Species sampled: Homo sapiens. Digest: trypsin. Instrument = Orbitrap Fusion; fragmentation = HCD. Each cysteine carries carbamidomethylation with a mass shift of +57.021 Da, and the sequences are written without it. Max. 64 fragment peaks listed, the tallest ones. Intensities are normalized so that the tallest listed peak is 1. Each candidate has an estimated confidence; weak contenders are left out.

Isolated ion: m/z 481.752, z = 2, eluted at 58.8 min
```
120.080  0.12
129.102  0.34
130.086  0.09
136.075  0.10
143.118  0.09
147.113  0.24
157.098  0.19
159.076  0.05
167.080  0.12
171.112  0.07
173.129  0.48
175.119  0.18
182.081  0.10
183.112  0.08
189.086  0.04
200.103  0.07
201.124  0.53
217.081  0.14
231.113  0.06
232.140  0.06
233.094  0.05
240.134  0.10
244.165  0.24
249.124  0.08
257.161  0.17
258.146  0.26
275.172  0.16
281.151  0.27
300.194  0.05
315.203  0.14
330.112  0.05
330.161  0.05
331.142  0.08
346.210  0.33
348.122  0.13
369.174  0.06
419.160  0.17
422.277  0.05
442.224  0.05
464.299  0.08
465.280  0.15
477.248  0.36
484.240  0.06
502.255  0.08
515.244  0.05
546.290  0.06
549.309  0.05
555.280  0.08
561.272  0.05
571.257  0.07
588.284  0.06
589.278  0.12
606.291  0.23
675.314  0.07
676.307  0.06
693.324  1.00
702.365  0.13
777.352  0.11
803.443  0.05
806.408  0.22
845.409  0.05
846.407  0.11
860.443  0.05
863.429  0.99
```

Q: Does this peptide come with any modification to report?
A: No, none.

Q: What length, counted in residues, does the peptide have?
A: A total of 9 residues.

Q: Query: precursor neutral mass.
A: Applying (m/z − 1.00728) × 2 yields 961.489 Da.

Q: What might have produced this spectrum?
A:
1. VGLSEMAQK: firm

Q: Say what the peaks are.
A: a2+ at 129.102, y1-NH3+ at 130.086, internal GL-CO at 143.118, y1+ at 147.113, b2+ at 157.098, internal GL at 171.112, internal LS-CO at 173.129, internal LS-H2O at 183.112, internal SE-CO at 189.086, internal AQ at 200.103, internal LS at 201.124, internal SE at 217.081, y2-H2O+ at 257.161, y2-NH3+ at 258.146, y2+ at 275.172, internal SEM-H2O at 330.112, internal MAQ at 331.142, y3+ at 346.210, internal SEM at 348.122, internal SEMA at 419.160, y4+ at 477.248, y5-H2O+ at 588.284, y5+ at 606.291, y6-H2O+ at 675.314, y6+ at 693.324, y7+ at 806.408, y8-NH3+ at 846.407, y8+ at 863.429

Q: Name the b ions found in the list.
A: b2.

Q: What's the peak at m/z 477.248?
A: m/z 477.248 corresponds to y4+, i.e. the last 4 residues (MAQK), charge 1+.

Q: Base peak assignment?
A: The identity of the m/z 693.324 peak is y6+: the last 6 residues (SEMAQK), charge 1+.